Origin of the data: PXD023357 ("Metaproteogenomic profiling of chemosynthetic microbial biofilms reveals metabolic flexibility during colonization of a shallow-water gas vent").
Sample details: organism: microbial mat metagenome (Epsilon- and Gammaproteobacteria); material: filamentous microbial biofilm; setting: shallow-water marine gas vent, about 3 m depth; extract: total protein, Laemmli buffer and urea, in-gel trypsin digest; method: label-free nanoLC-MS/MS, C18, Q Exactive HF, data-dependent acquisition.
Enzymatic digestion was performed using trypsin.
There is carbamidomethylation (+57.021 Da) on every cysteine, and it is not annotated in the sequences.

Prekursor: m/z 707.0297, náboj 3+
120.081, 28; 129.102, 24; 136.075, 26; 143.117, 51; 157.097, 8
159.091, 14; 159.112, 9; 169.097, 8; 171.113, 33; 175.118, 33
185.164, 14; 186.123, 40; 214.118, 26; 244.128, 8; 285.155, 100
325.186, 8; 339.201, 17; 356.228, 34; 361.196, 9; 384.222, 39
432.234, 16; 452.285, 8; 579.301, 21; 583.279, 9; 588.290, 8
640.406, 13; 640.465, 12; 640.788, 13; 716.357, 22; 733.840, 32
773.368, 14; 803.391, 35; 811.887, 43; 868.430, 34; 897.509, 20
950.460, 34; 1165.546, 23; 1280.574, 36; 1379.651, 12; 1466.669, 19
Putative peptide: GINVIGVSVDSQFSHFAWR, 99%
Molecular formula: C97H143N27O27
Calculated monoisotopic mass: 2118.0647 Da
Precursor mass error: +1.2 ppm
Backbone bonds with an ion: 15 of 18
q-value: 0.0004
Observed mass: 2118.067 Da
Residues the ladder does not order: G1-I2, G6-V7, S11-Q12
Fragment annotation: 285.16 [b3+], 143.12 [a2+], 811.89 [y14++], 186.12 [int NV-CO], 384.22 [b4+], 1280.57 [y10+], 803.39 [y6+], 868.43 [y15++], 950.46 [y7+], 356.23 [a4+], 175.12 [y1+], 171.11 [b2+], 733.84 [y12++], 120.08 [F immonium], 214.12 [int NV], 129.10 [int GV-CO], 1165.55 [y9+], 716.36 [y5+], 579.30 [y4+], 1466.67 [y12+], 432.23 [y3+], 159.09 [W immonium], 640.79 [y10++], 1379.65 [y11+], 361.20 [y2+], 583.28 [y9++], 244.13 [int GVS], 157.10 [int GV]